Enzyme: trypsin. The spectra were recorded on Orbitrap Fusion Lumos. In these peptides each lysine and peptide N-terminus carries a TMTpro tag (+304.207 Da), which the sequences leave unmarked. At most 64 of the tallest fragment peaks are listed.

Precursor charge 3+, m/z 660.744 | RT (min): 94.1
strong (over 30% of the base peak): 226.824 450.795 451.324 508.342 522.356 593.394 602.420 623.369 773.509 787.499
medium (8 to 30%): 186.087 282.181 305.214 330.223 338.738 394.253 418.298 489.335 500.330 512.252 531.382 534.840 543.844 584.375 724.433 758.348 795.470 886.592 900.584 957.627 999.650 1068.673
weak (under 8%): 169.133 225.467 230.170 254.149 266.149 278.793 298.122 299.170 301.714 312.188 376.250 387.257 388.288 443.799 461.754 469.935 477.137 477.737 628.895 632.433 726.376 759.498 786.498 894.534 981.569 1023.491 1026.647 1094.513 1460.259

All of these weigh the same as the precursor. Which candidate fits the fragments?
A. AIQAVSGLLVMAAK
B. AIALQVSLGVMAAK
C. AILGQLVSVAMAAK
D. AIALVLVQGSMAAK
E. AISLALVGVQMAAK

C; AILGQLVSVAMAAK.

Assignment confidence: 0.99
Marked peaks: 186.087 [GQ internal] | 299.170 [LGQ internal] | 305.214 [whole tag] | 376.250 [b1] | 451.324 [y1] | 489.335 [b2] | 522.356 [y2] | 593.394 [y3] | 602.420 [b3] | 724.433 [y4] | 787.499 [b5] | 795.470 [y5] | 894.534 [y6] | 900.584 [b6] | 981.569 [y7] | 999.650 [b7] | 1068.673 [b8-18]